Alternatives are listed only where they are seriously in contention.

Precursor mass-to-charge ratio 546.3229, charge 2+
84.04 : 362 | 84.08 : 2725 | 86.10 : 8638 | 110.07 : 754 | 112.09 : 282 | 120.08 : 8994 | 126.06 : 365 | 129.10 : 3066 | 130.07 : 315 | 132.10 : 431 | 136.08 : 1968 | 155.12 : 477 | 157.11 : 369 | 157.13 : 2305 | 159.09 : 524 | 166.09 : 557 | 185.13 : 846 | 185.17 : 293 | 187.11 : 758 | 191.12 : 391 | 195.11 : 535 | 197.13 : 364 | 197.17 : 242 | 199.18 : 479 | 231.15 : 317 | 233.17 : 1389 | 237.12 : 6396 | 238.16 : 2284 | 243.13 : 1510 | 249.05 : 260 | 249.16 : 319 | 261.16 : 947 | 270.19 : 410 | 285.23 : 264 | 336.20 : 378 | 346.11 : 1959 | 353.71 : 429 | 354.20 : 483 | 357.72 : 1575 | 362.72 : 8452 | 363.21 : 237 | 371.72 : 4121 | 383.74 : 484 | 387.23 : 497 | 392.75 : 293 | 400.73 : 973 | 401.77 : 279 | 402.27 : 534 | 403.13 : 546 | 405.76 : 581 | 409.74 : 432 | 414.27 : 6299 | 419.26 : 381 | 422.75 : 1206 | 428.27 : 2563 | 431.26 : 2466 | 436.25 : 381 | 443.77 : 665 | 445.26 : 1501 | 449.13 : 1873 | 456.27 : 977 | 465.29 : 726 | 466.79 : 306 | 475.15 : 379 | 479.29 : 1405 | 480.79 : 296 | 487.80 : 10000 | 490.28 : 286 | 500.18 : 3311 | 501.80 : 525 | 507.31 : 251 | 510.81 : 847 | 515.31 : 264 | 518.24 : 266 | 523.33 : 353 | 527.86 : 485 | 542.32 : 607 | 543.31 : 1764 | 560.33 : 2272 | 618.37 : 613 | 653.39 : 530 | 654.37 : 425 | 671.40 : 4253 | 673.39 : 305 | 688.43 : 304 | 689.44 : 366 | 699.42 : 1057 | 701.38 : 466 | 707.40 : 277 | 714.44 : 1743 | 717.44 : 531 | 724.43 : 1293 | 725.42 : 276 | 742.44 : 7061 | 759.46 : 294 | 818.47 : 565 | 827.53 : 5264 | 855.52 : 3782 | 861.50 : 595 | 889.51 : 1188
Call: RLWSKAIFA
Match probability: 99%
Next best: none found
Calculated monoisotopic mass: 1090.6287 Da; Precursor mass error: +2.3 ppm; Cleavages seen: 7 of 8; Source protein: Large ribosomal subunit protein eL33 (RPL35A, P18077); Location: 4-12; Protein's organism: Homo sapiens
Matched peaks: 84.08 imm K-NH3; 86.10 imm L/I; 112.09 imm R-NH3; 120.08 imm F; 157.13 internal-AI-CO; 159.09 imm W; 185.13 internal-AI; 233.17 internal-IF-CO; 237.12 y2; 261.16 internal-IF; 270.19 b2; 336.20 b5^2; 362.72 b6-H2O^2; 363.21 b6-NH3^2; 371.72 b6^2; 419.26 b7-H2O^2; 428.27 b7^2; 456.27 b3; 501.80 b8^2; 515.31 a4; 543.31 b4; 653.39 b5-H2O; 654.37 b5-NH3; 671.40 b5; 714.44 a6; 724.43 b6-H2O; 742.44 b6; 827.53 a7; 855.52 b7

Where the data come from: The sample analysed here came from Homo sapiens. Recorded for this sample: extract: MHC class I immunoprecipitated peptides. Measurement was carried out with no protease digestion. Note that the instrument was orbitrap.